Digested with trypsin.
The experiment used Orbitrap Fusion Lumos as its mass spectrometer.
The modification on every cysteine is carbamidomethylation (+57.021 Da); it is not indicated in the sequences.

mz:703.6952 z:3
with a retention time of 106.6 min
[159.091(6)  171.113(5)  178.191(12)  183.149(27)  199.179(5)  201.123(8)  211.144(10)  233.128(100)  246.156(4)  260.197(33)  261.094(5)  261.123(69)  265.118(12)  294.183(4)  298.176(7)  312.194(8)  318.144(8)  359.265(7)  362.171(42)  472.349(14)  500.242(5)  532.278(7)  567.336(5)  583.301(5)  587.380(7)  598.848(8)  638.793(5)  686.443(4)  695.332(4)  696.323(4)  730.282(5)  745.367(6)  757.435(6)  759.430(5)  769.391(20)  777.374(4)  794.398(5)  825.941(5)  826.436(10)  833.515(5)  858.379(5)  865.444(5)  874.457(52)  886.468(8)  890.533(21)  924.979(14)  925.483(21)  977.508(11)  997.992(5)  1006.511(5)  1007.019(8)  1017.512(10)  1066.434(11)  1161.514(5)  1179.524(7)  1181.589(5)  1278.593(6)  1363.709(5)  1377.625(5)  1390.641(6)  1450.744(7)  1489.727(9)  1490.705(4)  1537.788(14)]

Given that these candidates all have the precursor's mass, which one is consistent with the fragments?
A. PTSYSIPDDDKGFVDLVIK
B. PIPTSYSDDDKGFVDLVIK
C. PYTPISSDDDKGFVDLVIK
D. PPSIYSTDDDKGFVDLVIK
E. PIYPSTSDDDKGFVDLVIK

Option: C; peptide: PYTPISSDDDKGFVDLVIK. Matched b and y fragment ions: 11 for A, 13 for B, 19 for C, 11 for D and 13 for E.

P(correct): 0.99
Peak labels: int. PI-CO at 183.149 | int. IS at 201.123 | int. PI at 211.144 | a2 at 233.128 | y2 at 260.197 | b2 at 261.123 | int. YT at 265.118 | int. TPI-H2O at 294.183 | int. PIS at 298.176 | int. TPI at 312.194 | y3 at 359.265 | b3 at 362.171 | y4 at 472.349 | y10++ at 567.336 | y5 at 587.380 | b12++ at 638.793 | y6 at 686.443 | y14++ at 769.391 | y15++ at 825.941 | y15++ isotope at 826.436 | y7 at 833.515 | y16-H2O++ at 865.444 | y16++ at 874.457 | y8 at 890.533 | y17++ at 924.979 | y17++ isotope at 925.483 | y18-NH3++ at 997.992 | y18++ at 1006.511 | y18++ isotope at 1007.019 | y12 at 1363.709 | y13 at 1450.744 | y14 at 1537.788